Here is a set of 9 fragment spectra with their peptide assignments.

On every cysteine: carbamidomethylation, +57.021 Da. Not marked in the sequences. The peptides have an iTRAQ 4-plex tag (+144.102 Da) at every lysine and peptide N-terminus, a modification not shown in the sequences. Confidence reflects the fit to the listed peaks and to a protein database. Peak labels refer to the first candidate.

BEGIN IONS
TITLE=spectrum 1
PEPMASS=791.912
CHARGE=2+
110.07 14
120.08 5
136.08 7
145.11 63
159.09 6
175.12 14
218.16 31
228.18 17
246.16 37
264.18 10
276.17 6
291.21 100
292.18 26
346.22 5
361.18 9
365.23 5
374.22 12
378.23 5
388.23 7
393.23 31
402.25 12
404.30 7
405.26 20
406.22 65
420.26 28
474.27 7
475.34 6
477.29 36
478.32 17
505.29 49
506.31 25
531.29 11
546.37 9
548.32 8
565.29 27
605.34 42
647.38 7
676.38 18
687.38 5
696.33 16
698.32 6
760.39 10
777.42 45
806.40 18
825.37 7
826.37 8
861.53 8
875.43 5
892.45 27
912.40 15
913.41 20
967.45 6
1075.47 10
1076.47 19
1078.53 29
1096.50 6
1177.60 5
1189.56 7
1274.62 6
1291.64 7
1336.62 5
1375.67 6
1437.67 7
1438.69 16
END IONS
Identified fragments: 291.21: y(1) | 420.26: y(2) | 548.32: y(3) | 605.34: y(4) | 676.38: y(5) | 777.42: y(6) | 892.45: y(7) | 1078.53: y(8) | 1177.60: y(9) | 1291.64: y(10) | 292.18: b(1) | 406.22: b(2) | 505.29: b(3) | 806.40: b(5) | 402.25: y(2)-H2O | 531.29: y(3)-NH3 | 760.39: y(6)-NH3 | 875.43: y(7)-NH3 | 1274.62: y(10)-NH3 | 264.18: a(1) | 378.23: a(2) | 477.29: a(3) | 120.08: imm. F | 159.09: imm. W | 145.11: cleaved tag
Assignment: FNVWDTAGQEK
Reliability: 0.99

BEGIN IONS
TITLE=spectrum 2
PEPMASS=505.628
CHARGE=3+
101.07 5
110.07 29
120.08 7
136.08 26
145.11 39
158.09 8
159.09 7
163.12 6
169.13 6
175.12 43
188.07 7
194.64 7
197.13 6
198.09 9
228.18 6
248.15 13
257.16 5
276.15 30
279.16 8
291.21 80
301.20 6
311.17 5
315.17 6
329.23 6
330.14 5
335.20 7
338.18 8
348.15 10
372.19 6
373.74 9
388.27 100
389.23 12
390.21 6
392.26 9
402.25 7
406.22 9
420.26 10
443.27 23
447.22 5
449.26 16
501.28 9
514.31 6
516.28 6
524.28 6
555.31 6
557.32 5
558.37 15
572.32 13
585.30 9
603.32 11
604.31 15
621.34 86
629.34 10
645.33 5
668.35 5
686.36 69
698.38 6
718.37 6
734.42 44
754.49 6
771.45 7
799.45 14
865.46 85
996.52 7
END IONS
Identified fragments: 291.21: y(1) | 388.27: y(2) | 194.64: y(2)++ | 329.23: b(2) | 443.27: b(3) | 572.32: b(4) | 629.34: b(5) | 686.36: b(6) | 799.45: b(7) | 668.35: b(6)-H2O | 996.52: b(9)-H2O | 771.45: a(7) | 101.07: imm. Q | 145.11: cleaved tag
Assignment: ALNEGGLQSIPK
Reliability: 0.99

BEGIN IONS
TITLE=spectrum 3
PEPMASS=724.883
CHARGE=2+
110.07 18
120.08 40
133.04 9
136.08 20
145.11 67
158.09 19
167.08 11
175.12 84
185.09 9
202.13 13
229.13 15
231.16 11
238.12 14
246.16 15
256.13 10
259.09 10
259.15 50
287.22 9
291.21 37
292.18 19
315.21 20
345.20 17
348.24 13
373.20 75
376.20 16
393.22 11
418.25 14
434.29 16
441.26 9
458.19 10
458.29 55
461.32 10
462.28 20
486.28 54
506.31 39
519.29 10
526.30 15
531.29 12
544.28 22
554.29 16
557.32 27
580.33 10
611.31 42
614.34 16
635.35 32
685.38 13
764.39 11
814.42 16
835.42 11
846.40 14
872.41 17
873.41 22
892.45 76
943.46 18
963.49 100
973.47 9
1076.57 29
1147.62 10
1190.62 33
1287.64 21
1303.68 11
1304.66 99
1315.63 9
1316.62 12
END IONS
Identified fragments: 175.12: y(1) | 246.16: y(2) | 393.22: y(3) | 506.31: y(4) | 635.35: y(5) | 764.39: y(6) | 835.42: y(7) | 892.45: y(8) | 963.49: y(9) | 1076.57: y(10) | 1190.62: y(11) | 259.15: b(1) | 373.20: b(2) | 486.28: b(3) | 557.32: b(4) | 614.34: b(5) | 685.38: b(6) | 814.42: b(7) | 943.46: b(8) | 158.09: y(1)-NH3 | 229.13: y(2)-NH3 | 376.20: y(3)-NH3 | 231.16: a(1) | 345.20: a(2) | 458.29: a(3) | 259.09: internal EE | 120.08: imm. F | 145.11: cleaved tag
Assignment: NNLAGAEELFAR
Reliability: 0.99

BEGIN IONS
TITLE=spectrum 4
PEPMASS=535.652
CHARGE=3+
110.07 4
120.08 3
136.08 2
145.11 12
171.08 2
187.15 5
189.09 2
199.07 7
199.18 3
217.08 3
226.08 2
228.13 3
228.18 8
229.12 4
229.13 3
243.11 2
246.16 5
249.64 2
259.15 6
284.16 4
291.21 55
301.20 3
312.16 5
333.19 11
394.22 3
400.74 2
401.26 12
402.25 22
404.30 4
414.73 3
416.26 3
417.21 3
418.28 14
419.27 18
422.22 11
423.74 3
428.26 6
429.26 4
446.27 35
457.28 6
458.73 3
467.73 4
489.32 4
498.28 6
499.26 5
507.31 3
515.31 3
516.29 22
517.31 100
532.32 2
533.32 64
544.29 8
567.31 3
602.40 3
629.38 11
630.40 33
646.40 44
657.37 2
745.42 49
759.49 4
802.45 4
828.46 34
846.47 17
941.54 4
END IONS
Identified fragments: 291.21: y(1) | 419.27: y(2) | 533.32: y(3) | 646.40: y(4) | 759.49: y(5) | 246.16: b(1) | 333.19: b(2) | 446.27: b(3) | 517.31: b(4) | 630.40: b(5) | 745.42: b(6) | 846.47: b(7) | 401.26: y(2)-H2O | 402.25: y(2)-NH3 | 515.31: y(3)-H2O | 516.29: y(3)-NH3 | 629.38: y(4)-NH3 | 428.26: b(3)-H2O | 828.46: b(7)-H2O | 941.54: b(8)-H2O | 418.28: a(3) | 489.32: a(4) | 602.40: a(5) | 189.09: internal DT-CO | 199.07: internal DT-H2O | 217.08: internal DT | 228.13: internal IN | 229.12: internal ID | 243.11: internal NQ | 145.11: cleaved tag
Assignment: TSIAIDTIINQK
Reliability: 0.99

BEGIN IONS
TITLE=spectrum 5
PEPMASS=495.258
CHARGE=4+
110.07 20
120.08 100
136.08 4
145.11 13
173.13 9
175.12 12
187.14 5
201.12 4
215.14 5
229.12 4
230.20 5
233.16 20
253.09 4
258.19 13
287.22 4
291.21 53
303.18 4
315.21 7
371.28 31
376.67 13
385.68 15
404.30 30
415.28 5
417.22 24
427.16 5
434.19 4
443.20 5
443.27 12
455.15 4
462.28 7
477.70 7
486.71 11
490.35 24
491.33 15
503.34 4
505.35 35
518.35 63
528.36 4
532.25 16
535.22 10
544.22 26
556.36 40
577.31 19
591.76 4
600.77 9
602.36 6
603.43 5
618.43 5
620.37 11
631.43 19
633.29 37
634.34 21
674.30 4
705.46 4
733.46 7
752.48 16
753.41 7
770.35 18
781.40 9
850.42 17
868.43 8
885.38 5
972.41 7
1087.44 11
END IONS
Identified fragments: 175.12: y(1) | 303.18: y(2) | 417.22: y(3) | 532.25: y(4) | 633.29: y(5) | 770.35: y(6) | 385.68: y(6)++ | 885.38: y(7) | 443.20: y(7)++ | 972.41: y(8) | 486.71: y(8)++ | 1087.44: y(9) | 544.22: y(9)++ | 600.77: y(10)++ | 674.30: y(11)++ | 258.19: b(1) | 371.28: b(2) | 518.35: b(3) | 631.43: b(4) | 781.40: b(12)++ | 376.67: y(6)-H2O++ | 434.19: y(7)-H2O++ | 477.70: y(8)-H2O++ | 535.22: y(9)-H2O++ | 591.76: y(10)-H2O++ | 230.20: a(1) | 490.35: a(3) | 603.43: a(4) | 201.12: internal ID-CO | 229.12: internal ID | 253.09: internal DH | 455.15: internal DSDH | 110.07: imm. H | 120.08: imm. F | 145.11: cleaved tag
Assignment: ILFIFIDSDHTDNQR
Reliability: 0.99

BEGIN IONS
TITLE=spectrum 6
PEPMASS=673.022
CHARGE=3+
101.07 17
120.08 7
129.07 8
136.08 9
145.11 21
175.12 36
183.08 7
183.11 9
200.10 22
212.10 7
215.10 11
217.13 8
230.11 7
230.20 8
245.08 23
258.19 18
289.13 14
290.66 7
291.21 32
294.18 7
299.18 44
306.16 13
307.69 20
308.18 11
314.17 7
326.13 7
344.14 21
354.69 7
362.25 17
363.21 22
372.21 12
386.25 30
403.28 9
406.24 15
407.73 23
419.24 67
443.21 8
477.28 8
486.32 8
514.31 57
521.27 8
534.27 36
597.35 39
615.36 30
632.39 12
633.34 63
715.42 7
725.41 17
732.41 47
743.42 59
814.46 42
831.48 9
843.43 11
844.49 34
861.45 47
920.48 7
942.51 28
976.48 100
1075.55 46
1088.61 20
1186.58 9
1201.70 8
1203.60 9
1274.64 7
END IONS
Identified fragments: 175.12: y(1) | 306.16: y(2) | 419.24: y(3) | 534.27: y(4) | 633.34: y(5) | 732.41: y(6) | 861.45: y(7) | 976.48: y(8) | 1075.55: y(9) | 1203.60: y(10) | 1274.64: y(11) | 258.19: b(1) | 386.25: b(2) | 514.31: b(3) | 615.36: b(4) | 743.42: b(5) | 814.46: b(6) | 942.51: b(7) | 289.13: y(2)-NH3 | 843.43: y(7)-H2O | 1186.58: y(10)-NH3 | 597.35: b(4)-H2O | 725.41: b(5)-H2O | 230.20: a(1) | 486.32: a(3) | 715.42: a(5) | 200.10: internal QA | 212.10: internal QT-H2O | 215.10: internal VD | 230.11: internal QT | 245.08: internal DE | 314.17: internal VVD | 326.13: internal VDE-H2O | 344.14: internal VDE | 443.21: internal VDEV | 101.07: imm. Q | 145.11: cleaved tag
Assignment: LQQTQAQVDEVVDIMR
Reliability: 0.99

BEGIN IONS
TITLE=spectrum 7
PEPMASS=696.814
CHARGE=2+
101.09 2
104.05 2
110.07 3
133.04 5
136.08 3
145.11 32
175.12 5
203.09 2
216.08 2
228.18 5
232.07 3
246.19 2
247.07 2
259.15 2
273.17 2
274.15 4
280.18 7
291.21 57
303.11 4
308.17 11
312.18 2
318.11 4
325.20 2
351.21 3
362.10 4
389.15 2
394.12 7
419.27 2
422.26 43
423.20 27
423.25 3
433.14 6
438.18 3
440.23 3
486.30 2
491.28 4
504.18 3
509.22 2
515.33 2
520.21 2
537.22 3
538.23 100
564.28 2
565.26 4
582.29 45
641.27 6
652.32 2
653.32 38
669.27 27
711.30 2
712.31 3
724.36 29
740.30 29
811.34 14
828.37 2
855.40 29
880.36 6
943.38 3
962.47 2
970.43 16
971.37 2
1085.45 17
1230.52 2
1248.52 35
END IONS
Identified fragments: 291.21: y(1) | 422.26: y(2) | 582.29: y(3) | 653.32: y(4) | 724.36: y(5) | 855.40: y(6) | 970.43: y(7) | 1085.45: y(8) | 308.17: b(1) | 423.20: b(2) | 538.23: b(3) | 669.27: b(4) | 740.30: b(5) | 811.34: b(6) | 971.37: b(7) | 564.28: y(3)-H2O | 565.26: y(3)-NH3 | 520.21: b(3)-H2O | 280.18: a(1) | 641.27: a(4) | 712.31: a(5) | 943.38: a(7) | 203.09: internal MA | 232.07: internal AC | 247.07: internal DM | 303.11: internal AAC | 318.11: internal DMA | 362.10: internal DDM | 389.15: internal DMAA | 433.14: internal DDMA | 104.05: imm. M | 133.04: imm. C(cam) | 136.08: imm. Y | 145.11: cleaved tag
Assignment: YDDMAACMK
Reliability: 0.99

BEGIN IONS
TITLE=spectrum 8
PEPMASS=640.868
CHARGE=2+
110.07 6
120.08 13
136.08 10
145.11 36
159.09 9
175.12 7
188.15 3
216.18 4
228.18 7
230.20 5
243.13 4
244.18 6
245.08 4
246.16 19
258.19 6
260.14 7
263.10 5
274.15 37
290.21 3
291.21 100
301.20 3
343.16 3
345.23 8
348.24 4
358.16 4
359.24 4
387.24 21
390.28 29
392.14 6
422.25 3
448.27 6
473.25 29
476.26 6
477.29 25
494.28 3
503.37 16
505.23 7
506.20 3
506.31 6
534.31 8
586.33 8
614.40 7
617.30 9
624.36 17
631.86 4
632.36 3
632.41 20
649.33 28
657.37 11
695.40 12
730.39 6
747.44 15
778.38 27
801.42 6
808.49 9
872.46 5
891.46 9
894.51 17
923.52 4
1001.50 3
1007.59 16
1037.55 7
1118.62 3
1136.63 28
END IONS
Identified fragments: 291.21: y(1) | 390.28: y(2) | 503.37: y(3) | 632.41: y(4) | 747.44: y(5) | 894.51: y(6) | 1007.59: y(7) | 274.15: b(1) | 387.24: b(2) | 534.31: b(3) | 649.33: b(4) | 778.38: b(5) | 891.46: b(6) | 614.40: y(4)-H2O | 246.16: a(1) | 359.24: a(2) | 506.31: a(3) | 631.86: parent-H2O++ | 632.36: parent-NH3++ | 243.13: internal EL | 245.08: internal DE | 263.10: internal FD | 358.16: internal DEL | 392.14: internal FDE | 505.23: internal LFDE | 120.08: imm. F | 145.11: cleaved tag
Assignment: ELFDELVK
Reliability: 0.99

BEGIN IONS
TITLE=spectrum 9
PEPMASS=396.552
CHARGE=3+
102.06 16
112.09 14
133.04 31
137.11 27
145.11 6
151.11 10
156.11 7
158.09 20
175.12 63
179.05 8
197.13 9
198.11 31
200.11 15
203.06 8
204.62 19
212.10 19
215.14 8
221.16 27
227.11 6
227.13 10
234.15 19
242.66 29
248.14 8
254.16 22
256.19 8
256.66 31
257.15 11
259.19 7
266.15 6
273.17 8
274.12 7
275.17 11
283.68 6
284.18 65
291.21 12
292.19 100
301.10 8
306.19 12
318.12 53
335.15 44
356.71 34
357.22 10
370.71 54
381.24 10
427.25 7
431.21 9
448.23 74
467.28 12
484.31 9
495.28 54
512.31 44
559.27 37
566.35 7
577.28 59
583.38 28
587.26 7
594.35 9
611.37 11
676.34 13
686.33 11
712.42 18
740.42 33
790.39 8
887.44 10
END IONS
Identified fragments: 175.12: y(1) | 335.15: y(2) | 448.23: y(3) | 577.28: y(4) | 676.34: y(5) | 790.39: y(6) | 887.44: y(7) | 151.11: b(1)++ | 512.31: b(3) | 256.66: b(3)++ | 611.37: b(4) | 306.19: b(4)++ | 740.42: b(5) | 370.71: b(5)++ | 427.25: b(6)++ | 158.09: y(1)-NH3 | 318.12: y(2)-NH3 | 431.21: y(3)-NH3 | 559.27: y(4)-H2O | 381.24: b(2)-NH3 | 495.28: b(3)-NH3 | 248.14: b(3)-NH3++ | 594.35: b(4)-NH3 | 484.31: a(3) | 583.38: a(4) | 712.42: a(5) | 212.10: internal PN | 274.12: internal LC | 102.06: imm. E | 112.09: imm. R-NH3 | 133.04: imm. C(cam) | 145.11: cleaved tag
Assignment: RPNVELCR
Reliability: 0.99

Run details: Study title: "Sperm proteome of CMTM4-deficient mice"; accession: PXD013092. The material is from Mus musculus. Conditions of this sample: material: sperm; itraq mix: Cmtm4 knockout and wild type. Proteins were proteolysed with trypsin. Instrument | Q Exactive.